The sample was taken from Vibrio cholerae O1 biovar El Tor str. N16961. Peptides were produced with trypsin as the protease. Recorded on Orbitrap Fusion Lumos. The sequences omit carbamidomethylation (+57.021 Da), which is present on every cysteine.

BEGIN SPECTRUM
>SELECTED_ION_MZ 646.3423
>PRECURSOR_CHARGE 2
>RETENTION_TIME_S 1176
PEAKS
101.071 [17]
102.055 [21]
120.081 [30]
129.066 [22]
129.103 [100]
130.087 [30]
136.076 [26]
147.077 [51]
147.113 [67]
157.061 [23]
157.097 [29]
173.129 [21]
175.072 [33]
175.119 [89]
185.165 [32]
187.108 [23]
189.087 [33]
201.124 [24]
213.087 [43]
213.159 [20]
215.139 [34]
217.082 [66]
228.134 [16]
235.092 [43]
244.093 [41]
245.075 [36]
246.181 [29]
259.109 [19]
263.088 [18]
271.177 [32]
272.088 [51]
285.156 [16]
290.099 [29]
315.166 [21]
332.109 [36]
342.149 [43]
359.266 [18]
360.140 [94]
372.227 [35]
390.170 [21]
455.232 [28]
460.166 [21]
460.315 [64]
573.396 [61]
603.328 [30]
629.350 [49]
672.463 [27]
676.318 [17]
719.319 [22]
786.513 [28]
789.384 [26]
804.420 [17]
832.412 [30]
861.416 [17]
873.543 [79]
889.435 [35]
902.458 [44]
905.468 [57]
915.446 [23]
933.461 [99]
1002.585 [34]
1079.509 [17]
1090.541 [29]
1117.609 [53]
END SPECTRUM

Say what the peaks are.
147.11 [y1], 246.18 [y2], 359.27 [y3], 460.32 [y4], 573.40 [y5], 672.46 [y6], 786.51 [y7], 873.54 [y8], 1002.59 [y9], 1117.61 [y10], 175.07 [b2], 290.10 [b3], 129.10 [y1-H2O], 130.09 [y1-NH3], 157.06 [b2-H2O], 272.09 [b3-H2O], 147.08 [a2], 332.11 [internal SDE], 102.06 [E immonium]

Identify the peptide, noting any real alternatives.
SSDESNVITLVK
Match confidence: firm

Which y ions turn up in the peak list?
y1, y2, y3, y4, y5, y6, y7, y8, y9 and y10.

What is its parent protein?
Uncharacterized protein (VC_1189, Q9KSR7), residues 83 to 94.

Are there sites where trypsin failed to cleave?
The peptide contains none.

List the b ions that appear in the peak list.
b2 and b3.